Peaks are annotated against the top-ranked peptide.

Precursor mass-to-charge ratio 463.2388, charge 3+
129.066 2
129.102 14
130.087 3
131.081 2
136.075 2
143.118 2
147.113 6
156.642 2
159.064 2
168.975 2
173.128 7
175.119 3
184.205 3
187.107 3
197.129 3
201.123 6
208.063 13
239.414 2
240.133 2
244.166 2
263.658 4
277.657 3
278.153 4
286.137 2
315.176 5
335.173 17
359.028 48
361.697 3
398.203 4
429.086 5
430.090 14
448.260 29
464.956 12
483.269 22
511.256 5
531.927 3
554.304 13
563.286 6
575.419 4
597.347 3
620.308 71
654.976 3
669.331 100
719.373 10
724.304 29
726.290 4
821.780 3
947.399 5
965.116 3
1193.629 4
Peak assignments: y1 = 147.113; y2 = 278.153; y3 = 335.173; y4 = 448.260; y5 = 563.286; y6 = 620.308; y7 = 719.373; b3 = 315.176; b5 = 483.269; b6 = 554.304; b6^2 = 277.657; b7 = 669.331; y1-H2O = 129.102; y1-NH3 = 130.087; a2 = 131.081; int PAA = 240.133
Ranking: {"SARPAADVGDIGMK": "confident"}
Error: +1.5 ppm | Source protein: Sialic acid-binding Ig-like lectin 7 (SIGLEC7, Q9Y286) | Observed mass: 1386.695 Da | Stretches of unproven order: S1-R3, P4-A5

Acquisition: Source species: Homo sapiens. Protein digestion was performed with trypsin. The fragmentation method was HCD.